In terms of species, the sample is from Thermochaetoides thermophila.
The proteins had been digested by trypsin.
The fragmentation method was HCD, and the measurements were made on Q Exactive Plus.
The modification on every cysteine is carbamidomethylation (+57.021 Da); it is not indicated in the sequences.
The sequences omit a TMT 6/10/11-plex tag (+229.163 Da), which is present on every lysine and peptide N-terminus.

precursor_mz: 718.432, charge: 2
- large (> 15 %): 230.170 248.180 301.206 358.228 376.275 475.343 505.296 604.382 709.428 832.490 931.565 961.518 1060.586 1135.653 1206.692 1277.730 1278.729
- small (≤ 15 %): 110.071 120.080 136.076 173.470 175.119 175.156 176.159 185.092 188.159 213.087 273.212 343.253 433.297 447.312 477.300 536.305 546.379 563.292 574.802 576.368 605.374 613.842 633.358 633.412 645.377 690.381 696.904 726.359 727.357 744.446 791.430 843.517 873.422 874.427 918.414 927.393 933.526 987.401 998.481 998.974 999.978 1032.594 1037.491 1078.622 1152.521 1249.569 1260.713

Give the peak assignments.
376.275: y1 +K
475.343: y2 +V
604.382: y3 +E
931.565: y6 +VDI
1078.622: y7 +F
1135.653: y8 +G
301.206: b1 +A
358.228: b2 +G
505.296: b3 +F
961.518: b7
1060.586: b8 +V
273.212: a1
477.300: a3
933.526: a7
1032.594: a8
709.428: precursor-H2O²⁺
120.080: imm(F)
230.170: intact tag

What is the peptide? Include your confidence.
AGFVDIEVK, 0.99

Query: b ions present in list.
b1, b2, b3, b7 and b8.

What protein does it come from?
Methyltransferase-like protein (CTHT_0018290, G0S2S3, Chaetomium thermophilum), residues 278 to 286.